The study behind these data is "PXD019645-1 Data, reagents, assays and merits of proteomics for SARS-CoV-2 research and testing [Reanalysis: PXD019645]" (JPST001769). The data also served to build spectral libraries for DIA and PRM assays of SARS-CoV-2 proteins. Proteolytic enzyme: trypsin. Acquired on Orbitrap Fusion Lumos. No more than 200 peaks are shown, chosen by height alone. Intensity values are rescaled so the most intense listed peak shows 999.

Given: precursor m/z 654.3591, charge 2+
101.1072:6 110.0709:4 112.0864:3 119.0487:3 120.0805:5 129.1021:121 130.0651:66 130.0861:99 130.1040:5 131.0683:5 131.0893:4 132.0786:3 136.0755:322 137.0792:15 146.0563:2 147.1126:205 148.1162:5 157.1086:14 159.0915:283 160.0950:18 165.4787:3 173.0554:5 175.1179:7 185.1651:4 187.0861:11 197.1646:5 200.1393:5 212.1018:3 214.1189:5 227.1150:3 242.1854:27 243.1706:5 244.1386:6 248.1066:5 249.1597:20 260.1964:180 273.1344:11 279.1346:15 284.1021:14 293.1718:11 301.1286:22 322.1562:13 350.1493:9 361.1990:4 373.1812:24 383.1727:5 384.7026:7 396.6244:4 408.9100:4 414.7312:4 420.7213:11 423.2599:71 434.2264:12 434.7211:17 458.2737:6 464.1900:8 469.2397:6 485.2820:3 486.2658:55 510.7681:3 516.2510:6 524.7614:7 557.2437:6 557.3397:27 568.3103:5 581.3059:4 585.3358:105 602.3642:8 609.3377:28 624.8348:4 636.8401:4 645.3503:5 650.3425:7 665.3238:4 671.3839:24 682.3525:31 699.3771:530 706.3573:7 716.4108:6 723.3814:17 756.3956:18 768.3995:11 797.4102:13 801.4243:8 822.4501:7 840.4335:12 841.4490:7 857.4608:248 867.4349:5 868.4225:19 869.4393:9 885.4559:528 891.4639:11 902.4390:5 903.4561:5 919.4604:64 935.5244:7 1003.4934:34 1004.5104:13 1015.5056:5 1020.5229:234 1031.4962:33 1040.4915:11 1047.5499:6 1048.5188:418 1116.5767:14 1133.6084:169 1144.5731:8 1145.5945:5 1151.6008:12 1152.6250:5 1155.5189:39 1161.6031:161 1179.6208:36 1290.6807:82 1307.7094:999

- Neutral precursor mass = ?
  1306.704 Da, i.e. (m/z − 1.00728) × 2.

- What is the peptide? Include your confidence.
  RSELVNWYLK - secure, 99%

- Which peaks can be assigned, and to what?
  147.1126 y1
260.1964 y2
423.2599 y3
609.3377 y4
723.3814 y5
822.4501 y6
935.5244 y7
1151.6008 y9
244.1386 b2
373.1812 b3
486.2658 b4
585.3358 b5
293.1718 b5 2+
699.3771 b6
885.4559 b7
1048.5188 b8
524.7614 b8 2+
1161.6031 b9
581.3059 b9 2+
129.1021 y1-H2O
130.0861 y1-NH3
242.1854 y2-H2O
243.1706 y2-NH3
706.3573 y5-NH3
1047.5499 y8-NH3
227.1150 b2-NH3
469.2397 b4-NH3
568.3103 b5-NH3
682.3525 b6-NH3
868.4225 b7-NH3
434.2264 b7-H2O 2+
434.7211 b7-NH3 2+
1031.4962 b8-NH3
516.2510 b8-NH3 2+
1144.5731 b9-NH3
458.2737 a4
557.3397 a5
671.3839 a6
857.4608 a7
1020.5229 a8
1133.6084 a9
645.3503 p-H2O 2+
1307.7094 p
214.1189 internal VN
273.1344 internal NW-CO
301.1286 internal NW
322.1562 internal WY-CO
350.1493 internal WY
464.1900 internal NWY
101.1072 imm K
112.0864 imm R-NH3
136.0755 imm Y
159.0915 imm W
130.1040 y1-H2O iso1
131.0893 y1-NH3 iso1
137.0792 imm Y iso1
148.1162 y1 iso1
160.0950 imm W iso1

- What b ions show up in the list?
  b2, b3, b4, b5, b6, b7, b8 and b9.

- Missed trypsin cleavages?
  The missed-cleavage count is 1, with no cut after R1.